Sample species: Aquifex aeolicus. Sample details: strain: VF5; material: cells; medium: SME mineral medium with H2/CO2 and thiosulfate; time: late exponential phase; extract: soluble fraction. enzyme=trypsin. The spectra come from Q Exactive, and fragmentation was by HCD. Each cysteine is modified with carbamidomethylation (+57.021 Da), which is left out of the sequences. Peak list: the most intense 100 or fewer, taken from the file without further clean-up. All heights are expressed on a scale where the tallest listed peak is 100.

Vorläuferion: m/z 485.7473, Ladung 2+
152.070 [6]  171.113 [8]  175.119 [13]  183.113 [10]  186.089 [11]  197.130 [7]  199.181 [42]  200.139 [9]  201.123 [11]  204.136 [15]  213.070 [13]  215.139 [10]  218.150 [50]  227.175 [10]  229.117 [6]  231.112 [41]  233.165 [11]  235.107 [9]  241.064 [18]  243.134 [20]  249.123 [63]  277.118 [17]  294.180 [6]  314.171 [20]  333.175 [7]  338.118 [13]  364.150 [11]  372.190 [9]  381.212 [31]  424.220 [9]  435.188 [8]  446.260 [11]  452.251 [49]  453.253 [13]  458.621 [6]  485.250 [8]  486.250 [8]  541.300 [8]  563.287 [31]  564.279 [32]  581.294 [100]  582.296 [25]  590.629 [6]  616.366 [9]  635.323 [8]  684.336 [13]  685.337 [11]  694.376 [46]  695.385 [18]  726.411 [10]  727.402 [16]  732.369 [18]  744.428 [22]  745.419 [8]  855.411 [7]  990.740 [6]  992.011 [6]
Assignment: EFIEAYAK 99%
Error: -0.7 ppm
Bond coverage: 5 of 7
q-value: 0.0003
Protein's organism: Aquifex aeolicus
Observed mass: 969.480 Da
Marked peaks: 218.150 [y2 +AK]; 381.212 [y3 +Y]; 452.251 [y4 +A]; 581.294 [y5 +E]; 694.376 [y6 +I]; 277.118 [b2 +EF]; 200.139 [y2-H2O]; 201.123 [y2-NH3]; 563.287 [y5-H2O]; 372.190 [b3-H2O]; 249.123 [a2]; 215.139 [internal-IE-CO]; 235.107 [internal-AY]; 243.134 [internal-IE]; 314.171 [internal-IEA]; 364.150 [internal-EAY]; 435.188 [internal-EAYA]; 453.253 [y4 M+1]; 582.296 [y5 M+1]; 695.385 [y6 M+1]
Likely co-fragmented peptide: IIQAVLEGK, charge 2, m/z 485.80; its peaks: 204.136 [y2]; 227.175 [b2]; 333.175 [y3]; 446.260 [y4]; 616.366 [y6]; 744.428 [y7]